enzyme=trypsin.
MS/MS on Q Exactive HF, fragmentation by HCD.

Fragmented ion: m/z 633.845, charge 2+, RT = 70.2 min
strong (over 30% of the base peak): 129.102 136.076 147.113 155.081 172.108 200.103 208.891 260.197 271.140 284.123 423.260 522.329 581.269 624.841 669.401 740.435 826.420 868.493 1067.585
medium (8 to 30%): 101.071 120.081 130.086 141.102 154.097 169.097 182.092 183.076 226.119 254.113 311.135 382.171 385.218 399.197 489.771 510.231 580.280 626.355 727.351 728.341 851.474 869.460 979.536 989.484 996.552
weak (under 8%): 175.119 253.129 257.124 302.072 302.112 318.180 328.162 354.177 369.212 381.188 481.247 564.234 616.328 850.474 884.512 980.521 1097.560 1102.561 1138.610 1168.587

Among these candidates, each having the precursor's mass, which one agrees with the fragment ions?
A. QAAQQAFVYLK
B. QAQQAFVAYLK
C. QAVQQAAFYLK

Candidate A.

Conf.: 0.99
Assignments:
101.071	a1
120.081	imm. F
129.102	y1-H2O
130.086	y1-NH3
136.076	imm. Y
147.113	y1
172.108	a2
182.092	b2-H2O
183.076	b2-NH3
200.103	b2
253.129	b3-H2O
254.113	b3-NH3
257.124	internal QQ
260.197	y2
271.140	b3
318.180	internal AFV
328.162	internal AQQ
381.188	b4-H2O
382.171	b4-NH3
399.197	b4
423.260	y3
481.247	internal AFVY
510.231	b5-NH3
522.329	y4
580.280	b6-H2O
581.269	b6-NH3
624.841	precursor-H2O++
669.401	y5
727.351	b7-H2O
728.341	b7-NH3
740.435	y6
826.420	b8-H2O
851.474	y7-NH3
868.493	y7
989.484	b9-H2O
996.552	y8
1067.585	y9
1102.561	b10-H2O